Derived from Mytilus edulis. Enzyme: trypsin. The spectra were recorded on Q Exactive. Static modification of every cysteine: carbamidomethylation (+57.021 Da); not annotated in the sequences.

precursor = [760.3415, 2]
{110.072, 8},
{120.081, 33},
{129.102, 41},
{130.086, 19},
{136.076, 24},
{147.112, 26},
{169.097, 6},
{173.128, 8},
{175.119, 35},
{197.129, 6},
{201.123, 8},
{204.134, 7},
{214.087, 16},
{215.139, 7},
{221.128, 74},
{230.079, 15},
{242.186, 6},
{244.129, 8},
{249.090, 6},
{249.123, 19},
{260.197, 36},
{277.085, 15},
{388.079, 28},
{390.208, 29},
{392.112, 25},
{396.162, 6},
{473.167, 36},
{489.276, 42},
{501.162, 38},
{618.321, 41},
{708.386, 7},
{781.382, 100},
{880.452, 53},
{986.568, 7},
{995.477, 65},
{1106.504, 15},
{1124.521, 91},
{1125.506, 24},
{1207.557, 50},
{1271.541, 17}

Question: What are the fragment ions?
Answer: immonium F = 120.081, immonium Y = 136.076, y1+ = 175.119, a2+ = 221.128, internal-M(ox)E-CO = 249.090, b2+ = 249.123, internal-M(ox)E = 277.085, y3+ = 390.208, internal-M(ox)ED = 392.112, b3+ = 396.162, y4+ = 489.276, y5+ = 618.321, y6+ = 781.382, y7+ = 880.452, y8+ = 995.477, y9-H2O+ = 1106.504, y9+ = 1124.521, y10-CH4SO+ = 1207.557

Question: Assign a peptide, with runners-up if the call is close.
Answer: TFM(ox)EDVYEVQSR (0.99)

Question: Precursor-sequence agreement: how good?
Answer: Compared with the calculated m/z (760.3403), the error amounts to +1.6 ppm.